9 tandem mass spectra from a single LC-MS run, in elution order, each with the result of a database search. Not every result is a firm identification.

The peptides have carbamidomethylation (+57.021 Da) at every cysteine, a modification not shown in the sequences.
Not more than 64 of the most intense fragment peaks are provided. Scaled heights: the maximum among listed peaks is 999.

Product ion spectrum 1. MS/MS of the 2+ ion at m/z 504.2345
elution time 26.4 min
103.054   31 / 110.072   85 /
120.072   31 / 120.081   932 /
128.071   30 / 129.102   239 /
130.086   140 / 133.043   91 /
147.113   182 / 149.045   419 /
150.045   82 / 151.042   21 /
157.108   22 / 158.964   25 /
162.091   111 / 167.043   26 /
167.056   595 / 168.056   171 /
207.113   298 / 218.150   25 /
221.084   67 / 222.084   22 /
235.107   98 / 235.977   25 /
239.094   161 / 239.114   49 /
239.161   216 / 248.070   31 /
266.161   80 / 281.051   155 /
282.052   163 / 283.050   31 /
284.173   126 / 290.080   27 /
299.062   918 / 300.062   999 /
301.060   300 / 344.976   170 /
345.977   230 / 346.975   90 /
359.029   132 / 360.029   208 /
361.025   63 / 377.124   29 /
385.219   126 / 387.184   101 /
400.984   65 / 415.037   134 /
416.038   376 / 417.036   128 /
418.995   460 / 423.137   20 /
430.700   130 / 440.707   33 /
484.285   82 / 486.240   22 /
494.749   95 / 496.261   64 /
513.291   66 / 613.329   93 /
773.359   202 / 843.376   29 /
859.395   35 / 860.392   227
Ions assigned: 147.113 -> y1 +K | 284.173 -> y2 +H | 385.219 -> y3 +T | 484.285 -> y4 +V | 613.329 -> y5 +E | 773.359 -> y6 +C | 387.184 -> y6++ | 860.392 -> y7 +S | 430.700 -> y7++ | 235.107 -> b2 +FS | 129.102 -> y1-H2O | 130.086 -> y1-NH3 | 266.161 -> y2-H2O | 377.124 -> b3-H2O | 207.113 -> a2 | 110.072 -> immonium H | 120.081 -> immonium F | 133.043 -> immonium C(cam)
Likeliest peptide: FSCEVTHK (99%)

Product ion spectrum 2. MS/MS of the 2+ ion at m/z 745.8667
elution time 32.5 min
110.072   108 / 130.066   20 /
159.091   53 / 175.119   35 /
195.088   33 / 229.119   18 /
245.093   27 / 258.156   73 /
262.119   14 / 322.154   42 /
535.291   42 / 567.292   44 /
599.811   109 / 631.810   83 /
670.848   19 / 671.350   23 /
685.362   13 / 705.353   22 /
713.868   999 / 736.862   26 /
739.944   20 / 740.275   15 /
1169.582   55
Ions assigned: 175.119 -> y1 +R | 322.154 -> y2 +M[+15.9949] | 567.292 -> y9++ | 631.810 -> y10++ +E | 229.119 -> b2 +LD | 1169.582 -> b10 | 258.156 -> y2-CH4SO | 685.362 -> y6-CH4SO | 535.291 -> y9-CH4SO++ | 599.811 -> y10-CH4SO++ | 713.868 -> precursor-CH4SO++ | 736.862 -> precursor-H2O++
Likeliest peptide: LDEVREQVAEM[+15.9949]R (90%)

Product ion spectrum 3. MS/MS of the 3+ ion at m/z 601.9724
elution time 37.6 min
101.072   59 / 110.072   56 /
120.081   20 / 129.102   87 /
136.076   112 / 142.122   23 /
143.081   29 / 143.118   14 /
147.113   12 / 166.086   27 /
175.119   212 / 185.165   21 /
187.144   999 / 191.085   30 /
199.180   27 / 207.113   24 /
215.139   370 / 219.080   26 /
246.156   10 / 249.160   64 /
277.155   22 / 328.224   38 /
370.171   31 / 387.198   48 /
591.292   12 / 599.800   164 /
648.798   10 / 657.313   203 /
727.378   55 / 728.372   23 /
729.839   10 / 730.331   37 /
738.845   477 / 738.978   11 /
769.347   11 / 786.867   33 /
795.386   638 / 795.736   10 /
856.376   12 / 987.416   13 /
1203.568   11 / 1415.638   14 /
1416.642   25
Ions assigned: 175.119 -> y1 +R | 387.198 -> y3 +PD | 727.378 -> y7 | 599.800 -> y11++ | 657.313 -> y12++ +D | 738.845 -> y13++ +Y | 795.386 -> y14++ +I | 215.139 -> b2 +TI | 328.224 -> b3 +I | 370.171 -> y3-NH3 | 591.292 -> y11-NH3++ | 648.798 -> y12-NH3++ | 729.839 -> y13-H2O++ | 730.331 -> y13-NH3++ | 786.867 -> y14-NH3++ | 187.144 -> a2 | 249.160 -> int. IY-CO | 277.155 -> int. IY | 136.076 -> immonium Y
Likeliest peptide: TIIYDNSNRPSGVPDR (90%)

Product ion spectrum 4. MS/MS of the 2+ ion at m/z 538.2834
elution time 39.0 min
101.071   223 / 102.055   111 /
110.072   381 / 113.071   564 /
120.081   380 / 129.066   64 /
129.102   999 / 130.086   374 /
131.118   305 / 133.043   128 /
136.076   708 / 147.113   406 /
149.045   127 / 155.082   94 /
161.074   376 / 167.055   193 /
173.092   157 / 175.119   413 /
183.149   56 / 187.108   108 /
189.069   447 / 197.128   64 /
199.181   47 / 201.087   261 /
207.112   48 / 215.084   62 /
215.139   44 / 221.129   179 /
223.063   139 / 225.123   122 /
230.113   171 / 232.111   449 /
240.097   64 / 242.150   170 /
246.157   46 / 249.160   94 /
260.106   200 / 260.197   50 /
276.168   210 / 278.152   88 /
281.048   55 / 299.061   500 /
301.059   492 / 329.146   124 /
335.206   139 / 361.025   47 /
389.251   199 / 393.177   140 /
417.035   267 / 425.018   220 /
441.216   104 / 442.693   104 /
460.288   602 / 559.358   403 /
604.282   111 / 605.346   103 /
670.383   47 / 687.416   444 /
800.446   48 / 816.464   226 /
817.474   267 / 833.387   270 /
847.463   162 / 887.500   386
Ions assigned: 175.119 -> y1 +R | 276.168 -> y2 +T | 389.251 -> y3 +I | 460.288 -> y4 +A | 559.358 -> y5 +V | 687.416 -> y6 +Q | 816.464 -> y7 +E | 887.500 -> y8 +A | 189.069 -> b2 +GM | 260.106 -> b3 +A | 670.383 -> y6-NH3 | 335.206 -> y6-H2O++ | 161.074 -> a2 | 232.111 -> a3 | 329.146 -> int. AEQ | 101.071 -> immonium Q | 102.055 -> immonium E
Likeliest peptide: GMAEQVAITR (99%)

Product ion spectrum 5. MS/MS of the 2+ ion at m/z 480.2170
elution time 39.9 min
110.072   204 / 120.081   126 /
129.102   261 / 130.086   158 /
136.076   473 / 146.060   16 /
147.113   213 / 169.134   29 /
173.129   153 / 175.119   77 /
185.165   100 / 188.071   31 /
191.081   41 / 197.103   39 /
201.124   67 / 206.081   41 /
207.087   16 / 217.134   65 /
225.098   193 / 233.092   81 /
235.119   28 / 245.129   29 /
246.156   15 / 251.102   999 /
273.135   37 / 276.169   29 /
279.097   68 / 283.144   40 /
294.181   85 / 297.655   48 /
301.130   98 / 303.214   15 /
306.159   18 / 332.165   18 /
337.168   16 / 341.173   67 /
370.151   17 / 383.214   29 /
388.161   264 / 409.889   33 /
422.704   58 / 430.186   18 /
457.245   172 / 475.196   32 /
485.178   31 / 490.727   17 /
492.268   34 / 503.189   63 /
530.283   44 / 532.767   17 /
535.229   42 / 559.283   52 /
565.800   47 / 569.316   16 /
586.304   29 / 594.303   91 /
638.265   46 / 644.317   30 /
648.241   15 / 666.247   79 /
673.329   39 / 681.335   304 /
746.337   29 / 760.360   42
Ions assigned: 147.113 -> y1 +K | 294.181 -> y2 +F | 457.245 -> y3 +Y | 594.303 -> y4 +H | 297.655 -> y4++ | 681.335 -> y5 +S | 341.173 -> y5++ | 422.704 -> y6++ +Y | 279.097 -> b2 +DY | 503.189 -> b4 +SH | 666.247 -> b5 +Y | 129.102 -> y1-H2O | 130.086 -> y1-NH3 | 276.169 -> y2-H2O | 332.165 -> y5-H2O++ | 485.178 -> b4-H2O | 648.241 -> b5-H2O | 251.102 -> a2 | 475.196 -> a4 | 197.103 -> int. SH-CO | 207.087 -> int. SH-H2O | 225.098 -> int. SH | 273.135 -> int. HY-CO | 301.130 -> int. HY | 370.151 -> int. YSH-H2O | 388.161 -> int. YSH | 535.229 -> int. SHYF | 110.072 -> immonium H | 120.081 -> immonium F | 136.076 -> immonium Y
Likeliest peptide: DYSHYFK (45%) or DYSHFYK (30%) or another sequence or form (25%)

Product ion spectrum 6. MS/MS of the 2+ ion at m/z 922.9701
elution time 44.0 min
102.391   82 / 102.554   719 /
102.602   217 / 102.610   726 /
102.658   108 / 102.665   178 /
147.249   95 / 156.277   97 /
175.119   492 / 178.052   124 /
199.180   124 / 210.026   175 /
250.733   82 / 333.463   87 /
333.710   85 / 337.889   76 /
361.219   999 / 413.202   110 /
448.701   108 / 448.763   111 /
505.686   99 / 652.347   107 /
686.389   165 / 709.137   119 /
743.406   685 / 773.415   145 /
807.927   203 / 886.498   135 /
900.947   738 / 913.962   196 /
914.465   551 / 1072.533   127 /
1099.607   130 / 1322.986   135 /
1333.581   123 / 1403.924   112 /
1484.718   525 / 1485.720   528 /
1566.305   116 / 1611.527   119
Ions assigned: 175.119 -> y1 +R | 361.219 -> y3 +VS | 686.389 -> y6 +PLD | 773.415 -> y7 +S | 886.498 -> y8 +I | 1099.607 -> y10 +NV | 743.406 -> y13++ +TRE | 807.927 -> y14++ +E | 1072.533 -> b9 | 1484.718 -> b13 | 913.962 -> precursor-H2O++ | 914.465 -> precursor-NH3++ | 413.202 -> int. SPLD | 1485.720 -> b13 isotope
Likeliest peptide: TEETRENVISPLDVSR (99%)

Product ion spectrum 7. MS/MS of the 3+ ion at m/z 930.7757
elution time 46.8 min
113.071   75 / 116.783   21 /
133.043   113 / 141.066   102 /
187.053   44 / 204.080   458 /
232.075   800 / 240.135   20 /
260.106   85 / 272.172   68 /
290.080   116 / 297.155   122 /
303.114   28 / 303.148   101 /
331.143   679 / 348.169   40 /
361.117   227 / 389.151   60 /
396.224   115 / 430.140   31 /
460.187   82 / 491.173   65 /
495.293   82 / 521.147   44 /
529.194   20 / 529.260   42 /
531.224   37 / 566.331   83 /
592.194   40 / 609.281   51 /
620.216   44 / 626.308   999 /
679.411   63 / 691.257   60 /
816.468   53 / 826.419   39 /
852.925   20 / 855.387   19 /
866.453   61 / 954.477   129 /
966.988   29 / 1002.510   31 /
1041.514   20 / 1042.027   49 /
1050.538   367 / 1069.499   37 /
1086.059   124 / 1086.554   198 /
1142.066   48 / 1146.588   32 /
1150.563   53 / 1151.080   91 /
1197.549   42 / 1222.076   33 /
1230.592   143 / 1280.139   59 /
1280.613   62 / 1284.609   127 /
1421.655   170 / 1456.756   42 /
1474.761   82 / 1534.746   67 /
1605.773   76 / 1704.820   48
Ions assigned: 272.172 -> y2 +PR | 529.260 -> y4 +PC | 626.308 -> y5 +P | 826.419 -> y7 +SI | 954.477 -> y8 +Q | 1069.499 -> y9 +D | 1197.549 -> y10 +Q | 1284.609 -> y11 +S | 1421.655 -> y12 +H | 1534.746 -> y13 +L | 1605.773 -> y14 +A | 1704.820 -> y15 +V | 852.925 -> y15++ | 1050.538 -> y19++ | 1086.059 -> y20++ +A | 1150.563 -> y21++ +E | 1230.592 -> y22++ +C | 1280.139 -> y23++ +V | 232.075 -> b2 +CA | 331.143 -> b3 +V | 491.173 -> b4 +C | 620.216 -> b5 +E | 691.257 -> b6 +A | 609.281 -> y5-NH3 | 1041.514 -> y19-H2O++ | 1042.027 -> y19-NH3++ | 1142.066 -> y21-NH3++ | 1222.076 -> y22-NH3++ | 133.043 -> a1 | 204.080 -> a2 | 303.148 -> a3 | 240.135 -> int. APA | 260.106 -> int. VC | 290.080 -> int. CE | 297.155 -> int. PAQ | 361.117 -> int. CEA | 389.151 -> int. VCE | 396.224 -> int. PAQV | 460.187 -> int. AVCE | 495.293 -> int. PAQVV | 566.331 -> int. PAQVVA | 1086.554 -> y20++ isotope
Likeliest peptide: CAVCEAPAQVVALHSQDQSIPPCPR (99%)

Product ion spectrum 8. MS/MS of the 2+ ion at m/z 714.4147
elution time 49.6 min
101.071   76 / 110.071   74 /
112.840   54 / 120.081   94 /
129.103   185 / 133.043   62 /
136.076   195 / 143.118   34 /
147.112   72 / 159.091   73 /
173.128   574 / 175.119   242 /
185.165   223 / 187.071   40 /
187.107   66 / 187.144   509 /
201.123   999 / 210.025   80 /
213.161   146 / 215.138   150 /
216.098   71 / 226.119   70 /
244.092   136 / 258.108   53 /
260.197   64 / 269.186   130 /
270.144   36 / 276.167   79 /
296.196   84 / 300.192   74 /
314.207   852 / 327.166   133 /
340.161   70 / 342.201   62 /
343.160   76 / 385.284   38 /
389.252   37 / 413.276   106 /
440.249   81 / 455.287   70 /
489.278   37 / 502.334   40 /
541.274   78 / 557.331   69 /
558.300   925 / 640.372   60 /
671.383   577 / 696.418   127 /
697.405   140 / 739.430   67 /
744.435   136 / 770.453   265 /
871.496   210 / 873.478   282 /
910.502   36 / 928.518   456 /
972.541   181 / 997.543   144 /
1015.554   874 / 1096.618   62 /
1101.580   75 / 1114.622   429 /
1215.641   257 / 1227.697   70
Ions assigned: 175.119 -> y1 +R | 558.300 -> y5 | 671.383 -> y6 +L | 770.453 -> y7 +V | 871.496 -> y8 +T | 928.518 -> y9 +G | 1015.554 -> y10 +S | 1114.622 -> y11 +V | 1227.697 -> y12 +I | 201.123 -> b2 +SI | 314.207 -> b3 +I | 413.276 -> b4 +V | 557.331 -> b6 +SG | 541.274 -> y5-NH3 | 910.502 -> y9-H2O | 997.543 -> y10-H2O | 1096.618 -> y11-H2O | 296.196 -> b3-H2O | 640.372 -> b7-H2O | 739.430 -> b8-H2O | 173.128 -> a2 | 385.284 -> a4 | 185.165 -> int. IV-CO | 187.107 -> int. VS | 213.161 -> int. IV | 300.192 -> int. IVS | 101.071 -> immonium Q
Likeliest peptide: SIIVSGTVLPSAQR (99%)

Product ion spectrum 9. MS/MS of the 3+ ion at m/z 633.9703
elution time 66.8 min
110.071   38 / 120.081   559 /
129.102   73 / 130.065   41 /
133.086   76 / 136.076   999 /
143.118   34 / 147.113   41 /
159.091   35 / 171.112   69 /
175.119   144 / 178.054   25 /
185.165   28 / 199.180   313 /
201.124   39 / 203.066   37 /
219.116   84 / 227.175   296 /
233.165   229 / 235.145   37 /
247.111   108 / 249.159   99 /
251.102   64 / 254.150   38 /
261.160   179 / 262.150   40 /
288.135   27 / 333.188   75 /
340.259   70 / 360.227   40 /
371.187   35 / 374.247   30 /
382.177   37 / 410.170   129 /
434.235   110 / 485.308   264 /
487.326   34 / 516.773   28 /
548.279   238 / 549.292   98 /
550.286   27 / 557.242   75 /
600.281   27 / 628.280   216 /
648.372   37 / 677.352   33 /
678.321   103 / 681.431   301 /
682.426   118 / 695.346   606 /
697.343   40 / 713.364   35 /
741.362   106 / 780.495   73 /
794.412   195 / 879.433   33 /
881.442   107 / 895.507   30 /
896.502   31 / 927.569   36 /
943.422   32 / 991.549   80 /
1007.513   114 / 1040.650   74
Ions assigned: 175.119 -> y1 +R | 262.150 -> y2 +S | 333.188 -> y3 +A | 434.235 -> y4 +T | 548.279 -> y5 +N | 695.346 -> y6 +F | 794.412 -> y7 +V | 247.111 -> b2 +M[+15.9949]V | 410.170 -> b3 +Y | 557.242 -> b4 +F | 628.280 -> b5 +A | 741.362 -> b6 +I | 943.422 -> b8 +SD | 678.321 -> y6-NH3 | 219.116 -> a2 | 382.177 -> a3 | 600.281 -> a5 | 713.364 -> a6 | 201.124 -> int. IS | 203.066 -> int. SD | 120.081 -> immonium F | 136.076 -> immonium Y
Likeliest peptide: M[+15.9949]VYFAISDYVFNTASR (99%)

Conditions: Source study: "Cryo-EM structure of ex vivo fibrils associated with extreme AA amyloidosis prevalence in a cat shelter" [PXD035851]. The analysed material came from Felis catus. Experimental condition: strain: domestic short hair; material: kidney; health: AA amyloidosis with renal failure; setting: animal shelter. Cleaved with trypsin. The instrument was Q Exactive, and the fragmentation method was HCD.